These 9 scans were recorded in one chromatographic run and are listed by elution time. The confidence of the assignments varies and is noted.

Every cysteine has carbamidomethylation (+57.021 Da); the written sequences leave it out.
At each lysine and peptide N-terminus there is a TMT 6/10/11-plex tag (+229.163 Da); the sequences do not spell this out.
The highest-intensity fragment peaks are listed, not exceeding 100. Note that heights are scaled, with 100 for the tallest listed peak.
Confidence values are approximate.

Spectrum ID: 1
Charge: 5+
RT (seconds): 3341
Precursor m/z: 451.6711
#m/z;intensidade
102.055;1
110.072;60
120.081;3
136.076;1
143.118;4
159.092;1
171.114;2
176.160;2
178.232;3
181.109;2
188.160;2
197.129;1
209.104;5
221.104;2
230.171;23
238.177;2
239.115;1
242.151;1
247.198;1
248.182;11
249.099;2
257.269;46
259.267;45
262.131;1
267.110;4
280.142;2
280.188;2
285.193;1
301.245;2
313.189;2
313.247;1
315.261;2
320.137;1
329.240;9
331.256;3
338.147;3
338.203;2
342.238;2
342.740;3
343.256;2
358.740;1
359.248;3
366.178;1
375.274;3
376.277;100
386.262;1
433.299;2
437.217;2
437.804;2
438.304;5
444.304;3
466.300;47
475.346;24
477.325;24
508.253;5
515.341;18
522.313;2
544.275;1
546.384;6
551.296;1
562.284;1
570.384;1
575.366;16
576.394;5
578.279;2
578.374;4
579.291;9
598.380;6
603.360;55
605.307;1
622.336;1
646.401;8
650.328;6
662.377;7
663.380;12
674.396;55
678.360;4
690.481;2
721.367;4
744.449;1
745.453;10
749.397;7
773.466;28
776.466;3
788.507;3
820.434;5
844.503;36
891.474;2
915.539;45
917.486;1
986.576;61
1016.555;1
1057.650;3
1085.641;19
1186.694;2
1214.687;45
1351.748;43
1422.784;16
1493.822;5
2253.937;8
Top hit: VHHAVAAAVEHAALTAVK as its M+1 isotope
Estimated probability: 99%
Also possible: none found
Theoretical neutral mass: 2252.3159 Da
Interpreted peaks:
- 102.055: imm(E)
- 110.072: imm(H)
- 143.118: AV-CO internal
- 171.114: AV internal
- 181.109: HA-CO internal
- 209.104: HA internal
- 230.171: tag ion
- 238.177: y2++
- 239.115: EH-CO internal
- 242.151: AVA internal
- 249.099: EH-H2O internal
- 267.110: EH internal
- 280.142: HAA internal
- 301.245: a1
- 313.189: AVAA internal
- 320.137: EHA-H2O internal
- 329.240: b1
- 338.147: EHA internal
- 359.248: y1-NH3
- 366.178: VEH internal
- 376.277: y1
- 437.217: AVEH internal
- 438.304: a2
- 466.300: b2
- 475.346: y2
- 546.384: y3
- 575.366: a3
- 603.360: b3
- 646.401: a4
- 674.396: b4
- 773.466: b5
- 844.503: b6
- 915.539: b7
- 986.576: b8
- 1057.650: a9
- 1085.641: b9
- 1186.694: a10
- 1214.687: b10
- 1351.748: b11
- 1422.784: b12
- 1493.822: b13

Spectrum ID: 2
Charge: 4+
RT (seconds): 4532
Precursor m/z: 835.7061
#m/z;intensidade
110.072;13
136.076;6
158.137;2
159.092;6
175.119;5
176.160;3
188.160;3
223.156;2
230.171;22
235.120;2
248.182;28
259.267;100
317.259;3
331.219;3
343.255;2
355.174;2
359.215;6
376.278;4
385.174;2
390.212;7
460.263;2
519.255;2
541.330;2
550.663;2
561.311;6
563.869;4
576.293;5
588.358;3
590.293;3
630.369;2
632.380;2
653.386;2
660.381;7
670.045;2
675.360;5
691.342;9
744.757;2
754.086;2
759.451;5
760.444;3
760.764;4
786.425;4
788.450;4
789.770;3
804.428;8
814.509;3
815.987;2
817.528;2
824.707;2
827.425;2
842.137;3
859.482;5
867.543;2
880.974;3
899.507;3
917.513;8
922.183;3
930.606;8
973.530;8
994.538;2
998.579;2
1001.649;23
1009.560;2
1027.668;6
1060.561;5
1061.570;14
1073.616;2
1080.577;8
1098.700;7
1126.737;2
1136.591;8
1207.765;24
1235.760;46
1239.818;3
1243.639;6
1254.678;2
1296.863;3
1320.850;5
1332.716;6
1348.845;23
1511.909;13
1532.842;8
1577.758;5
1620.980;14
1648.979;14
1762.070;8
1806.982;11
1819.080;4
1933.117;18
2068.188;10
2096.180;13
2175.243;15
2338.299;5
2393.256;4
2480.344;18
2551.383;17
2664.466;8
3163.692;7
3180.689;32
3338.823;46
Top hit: KLTEAPHLYHIGNYYYLLTAEGGTR as its M+1 isotope
Estimated probability: 99%
Also possible: none found
Theoretical neutral mass: 3337.7865 Da
Interpreted peaks:
- 110.072: imm(H)
- 136.076: imm(Y)
- 175.119: y1
- 230.171: tag ion
- 390.212: y4
- 519.255: y5
- 590.293: y6
- 691.342: y7
- 804.428: y8
- 815.987: b10-H2O++
- 899.507: y9-H2O
- 917.513: y9
- 930.606: b4
- 1001.649: b5
- 1080.577: y10
- 1098.700: b6
- 1207.765: a7
- 1235.760: b7
- 1243.639: y11
- 1320.850: a8
- 1348.845: b8
- 1511.909: b9
- 1577.758: y14
- 1620.980: a10
- 1648.979: b10
- 1762.070: b11
- 1819.080: b12
- 1933.117: b13
- 2068.188: a14
- 2096.180: b14
- 3338.823: precursor

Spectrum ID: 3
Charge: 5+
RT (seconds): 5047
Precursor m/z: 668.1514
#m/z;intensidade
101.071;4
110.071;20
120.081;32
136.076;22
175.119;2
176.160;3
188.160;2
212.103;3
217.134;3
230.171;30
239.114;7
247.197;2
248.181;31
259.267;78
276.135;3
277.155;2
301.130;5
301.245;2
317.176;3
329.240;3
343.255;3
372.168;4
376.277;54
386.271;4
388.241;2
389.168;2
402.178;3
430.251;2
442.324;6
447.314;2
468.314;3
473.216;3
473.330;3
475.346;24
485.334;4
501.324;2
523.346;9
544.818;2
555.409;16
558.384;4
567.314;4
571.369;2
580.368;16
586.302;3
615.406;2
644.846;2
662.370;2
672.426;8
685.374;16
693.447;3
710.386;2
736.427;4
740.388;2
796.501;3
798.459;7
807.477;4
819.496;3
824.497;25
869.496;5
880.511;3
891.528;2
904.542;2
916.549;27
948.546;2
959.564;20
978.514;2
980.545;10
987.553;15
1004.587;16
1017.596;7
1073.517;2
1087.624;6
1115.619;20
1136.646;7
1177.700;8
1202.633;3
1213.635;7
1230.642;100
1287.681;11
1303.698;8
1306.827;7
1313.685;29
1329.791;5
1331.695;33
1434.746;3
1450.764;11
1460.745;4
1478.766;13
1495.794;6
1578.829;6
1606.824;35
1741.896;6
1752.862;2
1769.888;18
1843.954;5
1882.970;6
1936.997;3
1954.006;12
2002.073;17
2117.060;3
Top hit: RVPGANYQDTFQYLAYHTPFGGM[+15.9949]VK as its M+2 isotope
Estimated probability: 99%
Also possible: none found
Theoretical neutral mass: 3333.7010 Da
Interpreted peaks:
- 101.071: imm(Q)
- 110.071: imm(H)
- 120.081: imm(F)
- 136.076: imm(Y)
- 230.171: tag ion
- 239.114: HT internal
- 276.135: FQ internal
- 277.155: YL internal
- 301.130: YH internal
- 372.168: AYH internal
- 376.277: y1
- 386.271: b1
- 402.178: YHT internal
- 468.314: b2-NH3
- 473.216: AYHT internal
- 475.346: y2
- 558.384: y3-CH4SO
- 615.406: y4-CH4SO
- 662.370: y4-NH3
- 672.426: y5-CH4SO
- 736.427: y5
- 796.501: a6
- 807.477: b6-NH3
- 819.496: y6-CH4SO
- 824.497: b6
- 916.549: y7-CH4SO
- 959.564: a7
- 980.545: y7
- 987.553: b7
- 1017.596: y8-CH4SO
- 1087.624: a8
- 1115.619: b8
- 1230.642: b9
- 1303.698: a10
- 1313.685: b10-H2O
- 1331.695: b10
- 1434.746: y11-H2O
- 1450.764: a11
- 1460.745: b11-H2O
- 1478.766: b11
- 1578.829: a12
- 1606.824: b12
- 1741.896: a13
- 1752.862: b13-NH3
- 1769.888: b13
- 1882.970: b14
- 1936.997: b15-NH3
- 1954.006: b15
- 2117.060: b16

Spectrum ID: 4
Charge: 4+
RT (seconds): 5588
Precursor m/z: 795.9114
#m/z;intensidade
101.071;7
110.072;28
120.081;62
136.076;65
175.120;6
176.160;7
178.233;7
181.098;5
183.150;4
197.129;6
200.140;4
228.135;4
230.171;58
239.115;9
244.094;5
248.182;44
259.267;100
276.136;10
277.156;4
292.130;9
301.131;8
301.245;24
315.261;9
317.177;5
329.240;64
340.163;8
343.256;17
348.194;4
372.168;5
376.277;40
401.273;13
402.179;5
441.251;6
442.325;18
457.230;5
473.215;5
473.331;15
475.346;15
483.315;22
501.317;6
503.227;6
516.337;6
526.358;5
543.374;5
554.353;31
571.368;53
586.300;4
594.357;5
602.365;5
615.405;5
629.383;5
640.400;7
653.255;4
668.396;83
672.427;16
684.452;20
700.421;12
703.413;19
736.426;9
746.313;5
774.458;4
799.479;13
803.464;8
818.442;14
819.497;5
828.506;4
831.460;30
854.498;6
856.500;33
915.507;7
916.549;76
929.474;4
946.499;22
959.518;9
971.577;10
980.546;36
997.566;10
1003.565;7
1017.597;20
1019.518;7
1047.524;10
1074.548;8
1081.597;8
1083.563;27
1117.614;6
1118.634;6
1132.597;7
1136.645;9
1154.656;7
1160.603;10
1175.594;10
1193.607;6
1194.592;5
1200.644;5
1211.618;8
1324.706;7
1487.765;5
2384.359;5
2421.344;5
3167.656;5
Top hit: VPGANYQDTFQYLAYHTPFGGM[+15.9949]VK as its M+2 isotope
Estimated probability: 95%
Also possible: none found
Theoretical neutral mass: 3177.5999 Da
Interpreted peaks:
- 101.071: imm(Q)
- 110.072: imm(H)
- 120.081: imm(F)
- 136.076: imm(Y)
- 230.171: tag ion
- 301.245: a1
- 329.240: b1
- 340.163: PGAN internal
- 348.194: YLA internal
- 372.168: AYH internal
- 376.277: y1
- 402.179: YHT internal
- 473.215: AYHT internal
- 475.346: y2
- 483.315: b3
- 503.227: PGANY internal
- 526.358: a4
- 554.353: b4
- 615.405: y4-CH4SO
- 640.400: a5
- 668.396: b5
- 672.427: y5-CH4SO
- 736.426: y5
- 803.464: a6
- 819.497: y6-CH4SO
- 831.460: b6
- 916.549: y7-CH4SO
- 959.518: b7
- 980.546: y7
- 1017.597: y8-CH4SO
- 1074.548: b8
- 1081.597: y8
- 1154.656: y9-CH4SO
- 1175.594: b9
- 1200.644: y9-H2O

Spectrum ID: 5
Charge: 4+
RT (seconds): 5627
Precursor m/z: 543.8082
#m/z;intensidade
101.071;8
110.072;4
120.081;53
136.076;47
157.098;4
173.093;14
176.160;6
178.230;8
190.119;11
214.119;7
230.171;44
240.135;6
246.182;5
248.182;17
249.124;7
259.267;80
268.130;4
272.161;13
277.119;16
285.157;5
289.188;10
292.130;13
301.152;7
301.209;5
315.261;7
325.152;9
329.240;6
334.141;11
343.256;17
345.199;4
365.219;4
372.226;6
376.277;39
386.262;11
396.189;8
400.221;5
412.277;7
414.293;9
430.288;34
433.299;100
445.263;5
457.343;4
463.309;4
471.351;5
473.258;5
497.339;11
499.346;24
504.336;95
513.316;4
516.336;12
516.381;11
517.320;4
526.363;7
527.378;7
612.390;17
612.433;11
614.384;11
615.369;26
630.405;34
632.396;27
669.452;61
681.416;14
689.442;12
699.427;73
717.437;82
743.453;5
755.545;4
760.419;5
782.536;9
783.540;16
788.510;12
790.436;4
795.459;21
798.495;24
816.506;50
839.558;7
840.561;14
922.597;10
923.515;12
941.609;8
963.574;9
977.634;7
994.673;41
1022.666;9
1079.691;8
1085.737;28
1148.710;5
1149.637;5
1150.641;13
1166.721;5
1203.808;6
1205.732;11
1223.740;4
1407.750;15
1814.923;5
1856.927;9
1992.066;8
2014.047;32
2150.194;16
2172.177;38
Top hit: ISLSSVFEGVGAYQAGK as its M+1 isotope
Estimated probability: 99%
Also possible: none found
Theoretical neutral mass: 2170.2040 Da
Interpreted peaks:
- 101.071: imm(Q)
- 120.081: imm(F)
- 136.076: imm(Y)
- 157.098: GV internal
- 214.119: GVG internal
- 230.171: tag ion
- 249.124: FE-CO internal
- 277.119: FE internal
- 285.157: GVGA internal
- 292.130: YQ internal
- 315.261: a1
- 334.141: FEG internal
- 343.256: b1
- 376.277: y1
- 412.277: b2-H2O
- 430.288: b2
- 433.299: y2
- 504.336: y3
- 612.390: b4-H2O
- 614.384: y4-H2O
- 615.369: y4-NH3
- 630.405: b4
- 632.396: y4
- 689.442: a5
- 699.427: b5-H2O
- 717.437: b5
- 788.510: a6
- 795.459: y5
- 798.495: b6-H2O
- 816.506: b6
- 923.515: y7
- 963.574: b7
- 1149.637: b9
- 1150.641: b9 iso1

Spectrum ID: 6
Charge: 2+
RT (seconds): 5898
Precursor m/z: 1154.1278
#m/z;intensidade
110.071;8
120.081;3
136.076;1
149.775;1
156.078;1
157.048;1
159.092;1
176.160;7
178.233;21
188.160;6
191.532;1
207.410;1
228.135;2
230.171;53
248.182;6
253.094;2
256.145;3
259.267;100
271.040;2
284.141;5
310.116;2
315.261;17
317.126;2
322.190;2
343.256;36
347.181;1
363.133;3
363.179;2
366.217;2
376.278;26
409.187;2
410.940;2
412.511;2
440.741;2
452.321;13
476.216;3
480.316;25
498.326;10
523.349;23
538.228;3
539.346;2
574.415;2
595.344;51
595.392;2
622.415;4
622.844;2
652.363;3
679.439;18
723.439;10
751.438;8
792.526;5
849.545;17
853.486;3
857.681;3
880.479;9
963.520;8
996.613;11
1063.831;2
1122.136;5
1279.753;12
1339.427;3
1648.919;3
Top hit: LHN[+0.9840]GVEM[+15.9949]PWFGLGVFK as its M+1 isotope
Estimated probability: 90%
Also possible: none found
Theoretical neutral mass: 2305.2335 Da
Interpreted peaks:
- 110.071: imm(H)
- 120.081: imm(F)
- 159.092: imm(W)
- 228.135: GLG internal
- 230.171: tag ion
- 253.094: HN[+0.9840] internal
- 256.145: PW-CO internal
- 284.141: PW internal
- 310.116: HN[+0.9840]G internal
- 315.261: a1
- 343.256: b1
- 376.278: y1
- 409.187: HN[+0.9840]GV internal
- 452.321: a2
- 480.316: b2
- 523.349: y2
- 595.344: b3
- 622.415: y3
- 652.363: b4
- 679.439: y4
- 723.439: a5
- 751.438: b5
- 792.526: y5
- 849.545: y6
- 880.479: b6
- 963.520: b7-CH4SO
- 996.613: y7
- 1279.753: y9

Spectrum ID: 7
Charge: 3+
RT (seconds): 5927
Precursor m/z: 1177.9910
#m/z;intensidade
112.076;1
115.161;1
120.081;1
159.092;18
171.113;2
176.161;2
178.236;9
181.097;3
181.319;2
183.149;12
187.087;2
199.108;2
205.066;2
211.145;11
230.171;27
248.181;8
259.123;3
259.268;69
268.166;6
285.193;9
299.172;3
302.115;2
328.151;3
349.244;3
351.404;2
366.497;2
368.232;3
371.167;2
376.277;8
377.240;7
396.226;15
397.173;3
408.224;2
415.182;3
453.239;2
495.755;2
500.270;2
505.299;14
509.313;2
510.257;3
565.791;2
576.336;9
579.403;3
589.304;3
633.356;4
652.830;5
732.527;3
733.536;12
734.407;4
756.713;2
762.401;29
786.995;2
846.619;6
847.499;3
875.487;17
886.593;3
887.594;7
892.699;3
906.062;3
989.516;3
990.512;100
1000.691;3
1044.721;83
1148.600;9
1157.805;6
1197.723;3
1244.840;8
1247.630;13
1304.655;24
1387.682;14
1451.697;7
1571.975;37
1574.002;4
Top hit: FQAGELDWAGM[+15.9949]PLGQLPTESLPTLKK as its M+1 isotope
Estimated probability: 98%
Also possible: none found
Theoretical neutral mass: 3529.9463 Da
Interpreted peaks:
- 120.081: imm(F)
- 159.092: imm(W)
- 171.113: LG internal
- 181.097: PT-H2O internal
- 183.149: PL-CO internal
- 199.108: PT internal
- 205.066: GM[+15.9949] internal
- 211.145: PL internal
- 230.171: tag ion
- 268.166: PLG internal
- 299.172: LGQ internal
- 302.115: DW internal
- 328.151: PTE internal
- 349.244: a1
- 376.277: y1
- 377.240: b1
- 396.226: PLGQ internal
- 415.182: GELD internal
- 505.299: b2
- 509.313: PLGQL internal
- 576.336: b3
- 579.403: y6++
- 633.356: b4
- 733.536: y2
- 734.407: a5
- 762.401: b5
- 846.619: y3
- 875.487: b6
- 990.512: b7
- 1044.721: y5
- 1157.805: y6
- 1244.840: y7
- 1247.630: b9
- 1304.655: b10
- 1387.682: b11-CH4SO
- 1451.697: b11
- 1571.975: y10

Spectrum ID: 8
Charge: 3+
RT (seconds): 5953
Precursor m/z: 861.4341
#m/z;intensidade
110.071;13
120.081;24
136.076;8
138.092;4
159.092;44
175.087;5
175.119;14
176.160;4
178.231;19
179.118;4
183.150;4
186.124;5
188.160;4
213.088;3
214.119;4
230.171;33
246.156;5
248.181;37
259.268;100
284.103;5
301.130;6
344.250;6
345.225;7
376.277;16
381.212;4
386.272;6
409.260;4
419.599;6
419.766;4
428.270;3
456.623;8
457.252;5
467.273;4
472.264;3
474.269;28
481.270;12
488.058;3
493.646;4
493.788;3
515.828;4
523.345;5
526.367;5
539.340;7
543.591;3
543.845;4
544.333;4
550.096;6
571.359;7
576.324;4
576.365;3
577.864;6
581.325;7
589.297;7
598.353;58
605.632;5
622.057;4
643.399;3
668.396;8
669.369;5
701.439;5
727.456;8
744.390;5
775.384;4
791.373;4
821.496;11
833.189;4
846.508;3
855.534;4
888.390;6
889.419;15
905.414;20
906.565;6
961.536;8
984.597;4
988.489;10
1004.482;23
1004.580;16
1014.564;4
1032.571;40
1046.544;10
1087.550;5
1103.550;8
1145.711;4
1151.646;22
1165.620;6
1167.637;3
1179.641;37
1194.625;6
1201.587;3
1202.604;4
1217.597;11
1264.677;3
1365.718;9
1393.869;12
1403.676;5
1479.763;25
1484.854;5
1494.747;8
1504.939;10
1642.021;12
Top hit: RPDYISAFWNVVNW[+15.9949]DEVAR
Estimated probability: 75%
Also possible: none found
Interpreted peaks:
- 120.081: imm(F)
- 136.076: imm(Y)
- 159.092: imm(W)
- 175.119: y1
- 186.124: NV-CO internal
- 213.088: PD internal
- 214.119: NV internal
- 230.171: tag ion
- 246.156: y2
- 301.130: WN internal
- 345.225: y3
- 381.212: b4++
- 386.272: b1
- 472.264: b6-H2O++
- 474.269: y4
- 481.270: b6++
- 581.325: b3-NH3
- 589.297: y5
- 598.353: b3
- 744.390: b4-NH3
- 791.373: y6
- 888.390: y7-NH3
- 905.414: y7
- 961.536: b6
- 1004.482: y8
- 1004.580: a7
- 1014.564: b7-H2O
- 1032.571: b7
- 1103.550: y9
- 1151.646: a8
- 1179.641: b8
- 1217.597: y10
- 1365.718: b9
- 1403.676: y11
- 1479.763: b10

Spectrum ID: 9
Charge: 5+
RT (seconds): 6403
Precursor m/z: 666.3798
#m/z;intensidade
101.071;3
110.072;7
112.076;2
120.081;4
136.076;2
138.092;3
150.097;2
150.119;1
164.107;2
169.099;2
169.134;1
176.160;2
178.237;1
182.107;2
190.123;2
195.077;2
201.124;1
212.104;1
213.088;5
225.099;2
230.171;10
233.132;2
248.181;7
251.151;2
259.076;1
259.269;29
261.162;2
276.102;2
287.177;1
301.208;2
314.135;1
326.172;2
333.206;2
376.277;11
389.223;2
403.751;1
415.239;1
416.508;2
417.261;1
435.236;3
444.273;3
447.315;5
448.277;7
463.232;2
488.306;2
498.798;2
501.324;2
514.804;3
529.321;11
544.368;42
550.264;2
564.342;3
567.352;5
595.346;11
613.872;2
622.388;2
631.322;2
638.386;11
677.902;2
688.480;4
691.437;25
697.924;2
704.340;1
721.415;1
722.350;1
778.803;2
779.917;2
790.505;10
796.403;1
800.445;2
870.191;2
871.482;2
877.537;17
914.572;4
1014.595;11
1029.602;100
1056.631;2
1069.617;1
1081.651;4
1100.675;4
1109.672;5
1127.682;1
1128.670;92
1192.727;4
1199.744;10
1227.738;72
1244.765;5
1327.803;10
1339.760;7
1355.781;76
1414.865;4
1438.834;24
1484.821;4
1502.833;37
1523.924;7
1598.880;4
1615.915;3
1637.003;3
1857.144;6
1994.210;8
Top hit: TKPEDVVQM[+15.9949]LLSATPDLHSVFPAK as its M+1 isotope
Estimated probability: 99%
Also possible: none found
Theoretical neutral mass: 3325.8564 Da
Interpreted peaks:
- 101.071: imm(Q)
- 110.072: imm(H)
- 120.081: imm(F)
- 169.099: PA internal
- 201.124: LS internal
- 213.088: PD internal
- 225.099: HS internal
- 230.171: tag ion
- 251.151: LH internal
- 276.102: QM[+15.9949] internal
- 314.135: TPD internal
- 326.172: PDL internal
- 376.277: y1
- 415.239: VFPA internal
- 447.315: y2
- 463.232: PDLH internal
- 498.798: y7-H2O++
- 544.368: y3
- 550.264: PDLHS internal
- 564.342: y8++
- 688.480: b2
- 691.437: y4
- 790.505: y5
- 877.537: y6
- 914.572: b4
- 1014.595: y7
- 1029.602: b5
- 1100.675: a6
- 1109.672: y8-H2O
- 1127.682: y8
- 1128.670: b6
- 1199.744: a7
- 1227.738: b7
- 1339.760: y10
- 1438.834: b9-CH4SO
- 1484.821: b9-H2O
- 1502.833: b9
- 1598.880: y13
- 1615.915: b10

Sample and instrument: The sample was taken from Bacillus subtilis PY79. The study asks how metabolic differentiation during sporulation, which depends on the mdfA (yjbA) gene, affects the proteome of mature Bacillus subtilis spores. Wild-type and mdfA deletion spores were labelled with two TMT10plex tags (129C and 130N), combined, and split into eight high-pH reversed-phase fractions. Experimental condition: strain: PY79; material: mature spores; extract: high pH reversed-phase peptide fraction; fraction: 7. Digestion protease: trypsin. Instrument | Orbitrap Fusion.